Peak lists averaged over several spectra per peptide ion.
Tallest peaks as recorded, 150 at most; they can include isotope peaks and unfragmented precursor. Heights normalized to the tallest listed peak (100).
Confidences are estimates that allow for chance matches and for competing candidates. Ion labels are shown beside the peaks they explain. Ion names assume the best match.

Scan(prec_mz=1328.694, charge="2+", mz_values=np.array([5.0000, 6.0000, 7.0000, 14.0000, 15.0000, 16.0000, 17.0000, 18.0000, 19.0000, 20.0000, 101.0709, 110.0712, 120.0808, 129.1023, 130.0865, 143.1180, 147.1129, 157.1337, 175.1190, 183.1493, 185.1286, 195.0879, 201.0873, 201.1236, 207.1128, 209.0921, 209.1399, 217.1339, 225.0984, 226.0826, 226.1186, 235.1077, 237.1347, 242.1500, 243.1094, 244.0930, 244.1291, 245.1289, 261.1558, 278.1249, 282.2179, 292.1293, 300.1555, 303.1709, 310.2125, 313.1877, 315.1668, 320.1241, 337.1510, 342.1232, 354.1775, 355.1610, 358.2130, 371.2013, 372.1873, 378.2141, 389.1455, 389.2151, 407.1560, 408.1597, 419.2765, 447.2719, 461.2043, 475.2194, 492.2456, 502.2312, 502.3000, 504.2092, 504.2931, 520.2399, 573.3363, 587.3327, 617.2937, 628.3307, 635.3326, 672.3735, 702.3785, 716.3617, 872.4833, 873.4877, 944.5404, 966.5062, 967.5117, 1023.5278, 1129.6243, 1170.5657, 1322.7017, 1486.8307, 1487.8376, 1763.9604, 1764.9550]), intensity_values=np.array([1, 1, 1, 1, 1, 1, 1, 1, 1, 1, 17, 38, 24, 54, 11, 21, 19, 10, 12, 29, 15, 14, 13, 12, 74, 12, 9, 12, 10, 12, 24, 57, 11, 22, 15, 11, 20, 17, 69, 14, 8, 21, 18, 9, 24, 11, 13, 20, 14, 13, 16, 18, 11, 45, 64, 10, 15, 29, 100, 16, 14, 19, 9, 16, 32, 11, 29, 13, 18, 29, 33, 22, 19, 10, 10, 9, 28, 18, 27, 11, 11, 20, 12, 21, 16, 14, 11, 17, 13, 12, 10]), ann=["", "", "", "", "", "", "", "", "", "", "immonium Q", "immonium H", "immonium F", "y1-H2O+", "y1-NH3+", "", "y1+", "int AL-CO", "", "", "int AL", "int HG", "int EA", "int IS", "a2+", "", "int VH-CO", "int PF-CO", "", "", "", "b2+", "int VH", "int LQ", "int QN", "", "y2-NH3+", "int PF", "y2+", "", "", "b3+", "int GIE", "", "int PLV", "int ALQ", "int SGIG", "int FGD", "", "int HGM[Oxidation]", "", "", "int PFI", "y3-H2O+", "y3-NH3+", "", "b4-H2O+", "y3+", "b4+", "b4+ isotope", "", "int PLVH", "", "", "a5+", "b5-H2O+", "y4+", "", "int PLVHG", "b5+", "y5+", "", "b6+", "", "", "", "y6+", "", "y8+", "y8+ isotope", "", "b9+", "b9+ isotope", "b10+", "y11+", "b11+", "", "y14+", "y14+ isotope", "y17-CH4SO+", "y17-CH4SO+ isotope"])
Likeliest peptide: SFGDIPLVHGM[Oxidation]PFISGIGIEALQNK 99%
Share of listed intensity explained: 78% | Backbone bonds with an ion: 16 of 24 | Protein: PTS system galactitol-specific EIIB component (gatB, P37188) | Location: 63-87 | Protein's organism: Escherichia coli | Residues the ladder does not order: S1-F2, L7-H9, P12-I14, S15-I17, G18-I19

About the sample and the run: Taxon: Escherichia coli. Dissociation method: HCD.